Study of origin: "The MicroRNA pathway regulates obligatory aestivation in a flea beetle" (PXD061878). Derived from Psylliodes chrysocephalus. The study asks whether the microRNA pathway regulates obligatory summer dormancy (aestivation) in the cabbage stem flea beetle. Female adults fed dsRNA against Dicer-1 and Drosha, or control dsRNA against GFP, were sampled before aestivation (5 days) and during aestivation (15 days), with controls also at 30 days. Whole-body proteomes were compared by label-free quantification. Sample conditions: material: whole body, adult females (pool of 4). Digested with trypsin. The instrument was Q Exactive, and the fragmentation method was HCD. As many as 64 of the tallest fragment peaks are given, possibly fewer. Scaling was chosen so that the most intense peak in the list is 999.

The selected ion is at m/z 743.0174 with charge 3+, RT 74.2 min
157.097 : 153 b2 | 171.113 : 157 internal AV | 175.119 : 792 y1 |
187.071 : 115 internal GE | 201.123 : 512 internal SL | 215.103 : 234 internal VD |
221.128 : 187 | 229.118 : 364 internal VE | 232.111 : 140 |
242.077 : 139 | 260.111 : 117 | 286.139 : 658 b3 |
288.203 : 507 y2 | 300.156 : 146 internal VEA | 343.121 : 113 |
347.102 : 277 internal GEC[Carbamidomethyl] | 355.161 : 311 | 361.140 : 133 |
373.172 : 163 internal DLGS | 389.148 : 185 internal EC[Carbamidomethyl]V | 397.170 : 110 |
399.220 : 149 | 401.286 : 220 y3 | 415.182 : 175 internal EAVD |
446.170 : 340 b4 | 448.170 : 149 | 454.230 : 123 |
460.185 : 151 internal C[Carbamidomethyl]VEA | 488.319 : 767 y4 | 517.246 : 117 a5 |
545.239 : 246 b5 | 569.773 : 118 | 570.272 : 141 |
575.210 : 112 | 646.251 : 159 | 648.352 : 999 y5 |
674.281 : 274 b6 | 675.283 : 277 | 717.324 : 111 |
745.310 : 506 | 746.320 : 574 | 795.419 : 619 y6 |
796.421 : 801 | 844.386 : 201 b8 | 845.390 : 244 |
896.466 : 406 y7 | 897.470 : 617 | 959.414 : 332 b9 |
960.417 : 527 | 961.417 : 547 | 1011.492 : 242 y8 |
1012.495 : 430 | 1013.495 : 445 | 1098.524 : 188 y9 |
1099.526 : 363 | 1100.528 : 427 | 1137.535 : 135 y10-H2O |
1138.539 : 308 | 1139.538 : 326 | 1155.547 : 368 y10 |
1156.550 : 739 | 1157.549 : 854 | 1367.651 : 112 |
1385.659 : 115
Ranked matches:
1. VGEC[Carbamidomethyl]VEAVDLGSDTFC[Carbamidomethyl]SLIR 99%
Mods: carbamidomethylation on C4 and carbamidomethylation on C16
Elemental formula: C93H151N25O34S2
Theoretical neutral mass: 2226.0297 Da
Mass error: +0.3 ppm
Matched intensity: 49%
Backbone bonds with an ion: 17 of 19
From protein: Uncharacterized protein (PSYICH_LOCUS2983, A0A9P0CMK9)
Position in protein: 75-94
Neutral mass: 2226.030 Da
Order not fixed by the main ion series: V1-G2, A7-V8